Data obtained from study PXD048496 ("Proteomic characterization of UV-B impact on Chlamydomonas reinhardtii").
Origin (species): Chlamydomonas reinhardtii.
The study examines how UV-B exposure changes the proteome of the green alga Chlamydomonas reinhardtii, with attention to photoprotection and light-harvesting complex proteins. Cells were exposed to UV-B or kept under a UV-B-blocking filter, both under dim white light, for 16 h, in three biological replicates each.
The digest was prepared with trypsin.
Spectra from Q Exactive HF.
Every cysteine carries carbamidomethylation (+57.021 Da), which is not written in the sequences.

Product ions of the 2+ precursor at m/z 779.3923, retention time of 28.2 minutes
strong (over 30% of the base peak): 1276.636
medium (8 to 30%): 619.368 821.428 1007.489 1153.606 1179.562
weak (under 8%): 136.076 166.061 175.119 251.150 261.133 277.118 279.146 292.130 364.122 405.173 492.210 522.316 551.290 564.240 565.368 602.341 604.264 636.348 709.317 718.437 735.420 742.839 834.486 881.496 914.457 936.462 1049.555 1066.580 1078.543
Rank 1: [Acetyl]-AYQSGQYVPPHLR
Conf.: 99%
Formula: C71H104N20O20 | Monoisotopic mass: 1556.7736 Da | Intensity explained: 29% | Backbone bonds with an ion: 8 of 12 | From protein: RNA helicase (CHLRE_10g427700v5, A0A2K3D9L7) | Protein positions: 2-14 | Precursor neutral mass: 1556.770 Da | Stretches of unproven order: A1-Y2, G5-Q6, P10-L12
Fragment annotation:
619.37 → y5
1153.61 → y10
1066.58 → y9
718.44 → y6
881.50 → y7
602.34 → y5-NH3
1049.56 → y9-NH3
522.32 → y4
492.21 → b4
136.08 → imm Y
277.12 → b2
405.17 → b3
175.12 → y1